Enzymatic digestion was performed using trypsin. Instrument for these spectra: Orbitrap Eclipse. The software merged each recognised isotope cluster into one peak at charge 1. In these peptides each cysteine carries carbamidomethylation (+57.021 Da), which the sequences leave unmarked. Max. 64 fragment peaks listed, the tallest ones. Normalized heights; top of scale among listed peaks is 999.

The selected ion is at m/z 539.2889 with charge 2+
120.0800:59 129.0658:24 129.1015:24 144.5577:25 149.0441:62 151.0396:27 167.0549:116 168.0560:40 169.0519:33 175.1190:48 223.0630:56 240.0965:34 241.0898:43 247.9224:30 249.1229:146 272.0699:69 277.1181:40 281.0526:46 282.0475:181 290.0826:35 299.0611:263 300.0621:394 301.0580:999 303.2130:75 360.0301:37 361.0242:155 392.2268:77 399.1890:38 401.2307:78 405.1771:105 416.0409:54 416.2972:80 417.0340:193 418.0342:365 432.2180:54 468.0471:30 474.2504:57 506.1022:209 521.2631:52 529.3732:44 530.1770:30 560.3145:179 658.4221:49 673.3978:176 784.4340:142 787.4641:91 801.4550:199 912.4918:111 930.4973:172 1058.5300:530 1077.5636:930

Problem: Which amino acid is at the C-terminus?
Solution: Arginine [R].

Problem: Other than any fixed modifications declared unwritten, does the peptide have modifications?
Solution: No, there is none to report.

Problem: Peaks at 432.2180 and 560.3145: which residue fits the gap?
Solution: They sit 128.0965 apart, and that matches lysine (K) (residue mass 128.0950).

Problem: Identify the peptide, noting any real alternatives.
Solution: FEQLKQER
Match probability: 99%

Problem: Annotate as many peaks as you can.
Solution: immonium F (120.0800), y1 (175.1190), a2 (249.1229), b2 (277.1181), y6-H2O++ (392.2268), y6++ (401.2307), b3 (405.1771), y3 (432.2180), y4 (560.3145), y5 (673.3978), y6-NH3 (784.4340), y6 (801.4550), y7-H2O (912.4918), y7 (930.4973), prec (1077.5636)

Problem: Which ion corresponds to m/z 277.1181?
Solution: Peak m/z 277.1181 -> b2: the first 2 residues (FE), charge 1+.

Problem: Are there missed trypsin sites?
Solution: The peptide has 1, after K5.

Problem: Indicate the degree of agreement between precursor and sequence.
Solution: Against the calculated m/z of 539.2880, the error is +1.7 ppm.

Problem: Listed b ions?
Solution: b2 and b3.